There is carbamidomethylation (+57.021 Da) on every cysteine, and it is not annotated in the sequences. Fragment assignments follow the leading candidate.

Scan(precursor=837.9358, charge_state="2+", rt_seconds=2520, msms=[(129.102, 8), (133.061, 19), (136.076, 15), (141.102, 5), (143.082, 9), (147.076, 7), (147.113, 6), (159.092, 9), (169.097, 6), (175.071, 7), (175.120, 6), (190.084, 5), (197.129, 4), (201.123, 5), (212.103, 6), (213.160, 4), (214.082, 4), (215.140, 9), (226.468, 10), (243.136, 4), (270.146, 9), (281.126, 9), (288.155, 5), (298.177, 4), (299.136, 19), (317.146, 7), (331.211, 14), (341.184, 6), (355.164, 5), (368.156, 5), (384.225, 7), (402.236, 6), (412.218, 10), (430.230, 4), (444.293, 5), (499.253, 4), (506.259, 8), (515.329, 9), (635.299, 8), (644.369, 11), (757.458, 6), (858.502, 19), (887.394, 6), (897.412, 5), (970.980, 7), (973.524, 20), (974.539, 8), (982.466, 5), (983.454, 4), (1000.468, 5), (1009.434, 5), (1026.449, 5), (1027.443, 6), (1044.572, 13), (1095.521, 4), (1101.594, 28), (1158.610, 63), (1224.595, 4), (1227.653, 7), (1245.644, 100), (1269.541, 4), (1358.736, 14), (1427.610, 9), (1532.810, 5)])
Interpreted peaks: 175.120 is y1 +R, 331.211 is y3 +GV, 444.293 is y4 +L, 515.329 is y5 +A, 644.369 is y6 +E, 757.458 is y7 +L, 858.502 is y8 +T, 973.524 is y9 +D, 1044.572 is y10 +A, 1101.594 is y11 +G, 1158.610 is y12 +G, 1245.644 is y13 +S, 1358.736 is y14 +L, 1532.810 is y16 +SS, 143.082 is b2 +AA, 317.146 is b4 +SS, 430.230 is b5 +L, 1227.653 is y13-18, 212.103 is b3-18, 299.136 is b4-18, 412.218 is b5-18, 499.253 is b6-18, 402.236 is a5, 147.076 is int. SS-28, 175.071 is int. SS, 197.129 is int. TL-18, 201.123 is int. SL, 215.140 is int. TL, 270.146 is int. SSL-18, 288.155 is int. SSL
Suggested sequence: AASSLSGGADTLEALGVR
Conf.: 0.99
Modified residues: none
Theoretical neutral mass: 1673.8584 Da
Intensity explained: 65%
Cleavages seen: 14 of 17
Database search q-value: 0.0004
Neutral mass: 1673.857 Da
Residues whose order the peaks leave open: G16-V17
Looks chimeric with: EIETYHNLLEGGQEDFESSGAGK (3+, m/z 837.38): 147.113 is y1, 243.136 is b2, 506.259 is y6, 635.299 is y7, 887.394 is b7, 1000.468 is b8

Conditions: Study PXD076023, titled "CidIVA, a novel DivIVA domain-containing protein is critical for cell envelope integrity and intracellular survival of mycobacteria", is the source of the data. Sample conditions: organism: Mycobacterium smegmatis; material: cell lysate immunoprecipitate; treatment: anti-FLAG pull-down; time: 12 h growth. Peptides were produced with trypsin as the protease. Instrument used: orbitrap. Fragmentation used: HCD.